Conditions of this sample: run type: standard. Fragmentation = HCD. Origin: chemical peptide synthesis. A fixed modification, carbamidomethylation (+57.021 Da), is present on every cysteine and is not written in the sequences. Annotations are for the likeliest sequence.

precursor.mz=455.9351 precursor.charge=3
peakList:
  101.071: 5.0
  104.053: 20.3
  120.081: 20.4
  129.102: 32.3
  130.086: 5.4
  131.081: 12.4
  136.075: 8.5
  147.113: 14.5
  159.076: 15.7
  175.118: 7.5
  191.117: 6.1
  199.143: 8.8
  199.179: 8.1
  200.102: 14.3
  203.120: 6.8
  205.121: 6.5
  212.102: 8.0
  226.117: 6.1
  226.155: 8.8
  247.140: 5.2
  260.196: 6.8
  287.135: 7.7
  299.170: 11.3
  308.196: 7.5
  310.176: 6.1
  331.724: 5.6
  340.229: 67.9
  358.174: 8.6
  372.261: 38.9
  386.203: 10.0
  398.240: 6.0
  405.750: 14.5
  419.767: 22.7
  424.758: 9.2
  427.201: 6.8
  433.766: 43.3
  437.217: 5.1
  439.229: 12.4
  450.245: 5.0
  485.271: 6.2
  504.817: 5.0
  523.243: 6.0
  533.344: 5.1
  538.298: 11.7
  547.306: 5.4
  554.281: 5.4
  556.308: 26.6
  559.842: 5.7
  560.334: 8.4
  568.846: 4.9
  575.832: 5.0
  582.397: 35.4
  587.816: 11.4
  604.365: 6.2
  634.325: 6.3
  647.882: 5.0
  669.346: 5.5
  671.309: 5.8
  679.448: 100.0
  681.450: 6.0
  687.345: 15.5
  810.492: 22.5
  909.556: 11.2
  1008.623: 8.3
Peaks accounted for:
| m/z | ion |
|---|---|
| 147.11 | y1 |
| 372.26 | y3 |
| 582.40 | y5 |
| 679.45 | y6 |
| 340.23 | y6^2 |
| 810.49 | y7 |
| 405.75 | y7^2 |
| 909.56 | y8 |
| 1008.62 | y9 |
| 504.82 | y9^2 |
| 568.85 | y10^2 |
| 604.37 | y11^2 |
| 647.88 | y12^2 |
| 159.08 | b2 |
| 358.17 | b4 |
| 556.31 | b6 |
| 687.35 | b7 |
| 129.10 | y1-H2O |
| 130.09 | y1-NH3 |
| 560.33 | y10-NH3^2 |
| 212.10 | b3-H2O |
| 439.23 | b5-H2O |
| 538.30 | b6-H2O |
| 131.08 | a2 |
| 199.14 | int. VV |
| 200.10 | int. AQ |
| 226.16 | int. PK |
| 287.14 | int. SAQ |
| 299.17 | int. AQV |
| 308.20 | int. PPI |
| 386.20 | int. SAQV |
| 398.24 | int. AQVV |
| 533.34 | int. PPIPK |
| 101.07 | Q immonium |
| 104.05 | M immonium |
First choice: ASAQVVMPPIPKK (confidence 0.99)
Elemental formula: C62H108N16O16S; Calculated monoisotopic mass: 1364.7850 Da; Backbone bonds with an ion: 10 of 12; Measured neutral mass: 1364.783 Da; Order not shown by the fragments: P9-I10, P11-K12